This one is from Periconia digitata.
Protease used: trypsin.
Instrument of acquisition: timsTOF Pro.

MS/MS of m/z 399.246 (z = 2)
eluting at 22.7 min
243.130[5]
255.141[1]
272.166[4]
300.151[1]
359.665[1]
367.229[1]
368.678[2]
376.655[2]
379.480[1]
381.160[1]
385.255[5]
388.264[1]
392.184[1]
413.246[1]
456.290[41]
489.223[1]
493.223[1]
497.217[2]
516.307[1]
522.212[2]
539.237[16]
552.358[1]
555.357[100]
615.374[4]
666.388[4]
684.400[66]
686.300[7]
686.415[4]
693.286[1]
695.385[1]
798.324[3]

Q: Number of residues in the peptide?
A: Length: 7 residues.

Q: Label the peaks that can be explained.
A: y5 at 555.357 | y6 at 684.400 | y4 at 456.290 | b2 at 243.130 | y3 at 385.255 | y2 at 272.166 | y6-H2O at 666.388 | y2-NH3 at 255.141 | EVA internal at 300.151

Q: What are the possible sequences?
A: LEVAIPR
Conf.: confident

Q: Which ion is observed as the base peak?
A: The peak at m/z 555.357 belongs to y5, i.e. the last 5 residues (VAIPR), charge 1+.

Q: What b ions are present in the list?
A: b2.